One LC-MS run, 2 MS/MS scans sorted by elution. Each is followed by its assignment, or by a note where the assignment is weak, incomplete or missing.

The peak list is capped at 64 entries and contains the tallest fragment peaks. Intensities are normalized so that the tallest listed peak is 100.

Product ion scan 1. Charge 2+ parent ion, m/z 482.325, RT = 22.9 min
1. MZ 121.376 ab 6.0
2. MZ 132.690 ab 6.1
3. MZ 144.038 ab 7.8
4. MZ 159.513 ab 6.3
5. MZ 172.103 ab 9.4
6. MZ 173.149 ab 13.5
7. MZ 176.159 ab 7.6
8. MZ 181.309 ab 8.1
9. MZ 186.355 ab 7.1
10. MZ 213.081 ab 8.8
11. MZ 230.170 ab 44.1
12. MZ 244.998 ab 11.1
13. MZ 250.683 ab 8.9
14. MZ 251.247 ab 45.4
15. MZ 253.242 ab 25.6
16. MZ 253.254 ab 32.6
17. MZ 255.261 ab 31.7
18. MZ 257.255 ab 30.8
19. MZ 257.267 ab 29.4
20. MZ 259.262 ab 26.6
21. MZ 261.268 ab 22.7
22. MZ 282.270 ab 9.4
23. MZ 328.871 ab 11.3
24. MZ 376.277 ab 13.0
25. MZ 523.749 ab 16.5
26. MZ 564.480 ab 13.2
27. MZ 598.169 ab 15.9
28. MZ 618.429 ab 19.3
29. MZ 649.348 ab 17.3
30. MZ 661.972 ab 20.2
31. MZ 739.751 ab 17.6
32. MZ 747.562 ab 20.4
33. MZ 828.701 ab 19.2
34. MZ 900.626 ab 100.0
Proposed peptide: no reliable match

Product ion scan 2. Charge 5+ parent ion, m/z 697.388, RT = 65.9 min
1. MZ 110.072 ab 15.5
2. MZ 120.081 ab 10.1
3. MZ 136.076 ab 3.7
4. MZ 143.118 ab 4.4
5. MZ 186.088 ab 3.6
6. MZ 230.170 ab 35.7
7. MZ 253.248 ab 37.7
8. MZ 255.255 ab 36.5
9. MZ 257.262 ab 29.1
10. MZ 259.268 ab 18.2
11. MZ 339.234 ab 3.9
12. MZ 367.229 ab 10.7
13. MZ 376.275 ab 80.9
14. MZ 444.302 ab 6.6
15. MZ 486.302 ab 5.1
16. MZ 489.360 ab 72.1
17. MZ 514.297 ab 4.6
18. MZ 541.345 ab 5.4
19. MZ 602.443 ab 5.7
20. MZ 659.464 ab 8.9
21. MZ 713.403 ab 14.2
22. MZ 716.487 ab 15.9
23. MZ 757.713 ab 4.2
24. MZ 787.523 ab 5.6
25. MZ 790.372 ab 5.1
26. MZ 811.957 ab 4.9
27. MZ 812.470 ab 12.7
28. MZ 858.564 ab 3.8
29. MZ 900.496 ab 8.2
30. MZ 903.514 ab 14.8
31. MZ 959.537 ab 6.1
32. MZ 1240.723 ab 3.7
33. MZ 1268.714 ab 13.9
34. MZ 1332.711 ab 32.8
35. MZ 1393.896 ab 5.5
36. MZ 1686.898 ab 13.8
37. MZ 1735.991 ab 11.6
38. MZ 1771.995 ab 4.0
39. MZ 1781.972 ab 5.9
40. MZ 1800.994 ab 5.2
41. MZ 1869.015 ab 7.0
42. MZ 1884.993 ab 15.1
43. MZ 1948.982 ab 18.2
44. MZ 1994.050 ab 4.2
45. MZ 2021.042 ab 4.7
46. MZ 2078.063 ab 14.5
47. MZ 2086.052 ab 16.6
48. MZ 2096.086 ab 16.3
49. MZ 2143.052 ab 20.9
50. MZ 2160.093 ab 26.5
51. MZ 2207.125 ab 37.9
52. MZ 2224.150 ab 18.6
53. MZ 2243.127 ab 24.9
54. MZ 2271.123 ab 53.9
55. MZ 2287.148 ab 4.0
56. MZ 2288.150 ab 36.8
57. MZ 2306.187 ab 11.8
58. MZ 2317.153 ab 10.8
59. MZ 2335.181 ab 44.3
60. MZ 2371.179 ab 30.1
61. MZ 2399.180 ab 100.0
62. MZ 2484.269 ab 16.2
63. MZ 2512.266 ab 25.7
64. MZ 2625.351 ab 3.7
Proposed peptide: [+229.1629]-HFM[+15.9949]EANK[+229.1629]PVASIC[+45.9877]HGQQILAAGGLLK[+229.1629] (prob. 0.90)
Fragment matches: [(110.072, "Imm-H"), (120.081, "Imm-F"), (186.088, "internal AN"), (230.170, "intact tag"), (339.234, "a1"), (367.229, "b1"), (376.275, "y1"), (486.302, "a2"), (489.360, "y2"), (514.297, "b2"), (602.443, "y3"), (659.464, "y4"), (716.487, "y5"), (757.713, "b16+++"), (787.523, "y6"), (790.372, "b4"), (858.564, "y7"), (900.496, "b12++"), (1268.714, "b7-CH4SO"), (1332.711, "b7"), (1686.898, "b11"), (1735.991, "b12-CH4SO"), (1781.972, "b12-H2O"), (1884.993, "b13-CH4SO"), (1948.982, "b13"), (2086.052, "b14"), (2143.052, "b15"), (2207.125, "b16-CH4SO"), (2243.127, "a16"), (2271.123, "b16"), (2335.181, "b17-CH4SO"), (2371.179, "a17"), (2399.180, "b17"), (2484.269, "a18"), (2512.266, "b18"), (2625.351, "b19")]

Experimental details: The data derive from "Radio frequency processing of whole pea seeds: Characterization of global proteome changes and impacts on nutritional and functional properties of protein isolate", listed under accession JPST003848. Sample from Lathyrus oleraceus subsp. oleraceus. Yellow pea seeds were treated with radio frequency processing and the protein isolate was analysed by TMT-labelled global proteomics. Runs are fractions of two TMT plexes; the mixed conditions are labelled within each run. Sample conditions: material: seed protein isolate. Proteolysis: trypsin. What were the spectra measured on? Q Exactive.